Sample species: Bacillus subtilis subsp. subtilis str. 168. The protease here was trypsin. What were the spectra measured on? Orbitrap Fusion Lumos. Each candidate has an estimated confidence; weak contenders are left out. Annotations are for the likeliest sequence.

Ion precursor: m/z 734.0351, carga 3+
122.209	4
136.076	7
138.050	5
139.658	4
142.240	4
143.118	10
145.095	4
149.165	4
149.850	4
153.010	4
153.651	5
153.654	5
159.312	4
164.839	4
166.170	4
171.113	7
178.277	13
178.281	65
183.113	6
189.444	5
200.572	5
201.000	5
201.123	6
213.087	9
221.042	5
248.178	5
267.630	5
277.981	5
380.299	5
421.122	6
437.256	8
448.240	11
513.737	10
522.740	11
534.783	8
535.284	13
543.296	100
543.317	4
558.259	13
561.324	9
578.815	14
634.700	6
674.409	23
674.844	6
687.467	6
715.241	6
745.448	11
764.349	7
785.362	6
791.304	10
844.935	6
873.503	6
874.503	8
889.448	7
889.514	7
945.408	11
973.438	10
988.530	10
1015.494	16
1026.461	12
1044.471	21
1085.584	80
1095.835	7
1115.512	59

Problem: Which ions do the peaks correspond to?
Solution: {"448.24": "y(4)", "561.32": "y(5) +L", "674.41": "y(6) +L", "745.45": "y(7) +A", "873.50": "y(8) +Q", "437.26": "y(8)++", "988.53": "y(9) +D", "1085.58": "y(10) +P", "543.30": "y(10)++", "578.82": "y(11)++ +A", "1015.49": "y(19)++", "171.11": "b(2) +AV", "785.36": "b(7)", "973.44": "b(9) +ST", "1044.47": "b(10) +A", "522.74": "b(10)++", "1115.51": "b(11) +A", "558.26": "b(11)++", "543.32": "y(5)-H2O", "534.78": "y(10)-NH3++", "1026.46": "b(10)-H2O", "513.74": "b(10)-H2O++", "143.12": "a(2)", "213.09": "int. PD", "136.08": "imm(Y)"}

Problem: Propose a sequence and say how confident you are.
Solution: AVYQDHASTAAPDQALLDSVK
Confidence in the match: almost certain
Competing matches: none close

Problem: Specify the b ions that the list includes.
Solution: b2, b7, b9, b10 and b11.

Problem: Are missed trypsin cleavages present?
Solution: Missed cleavages: none.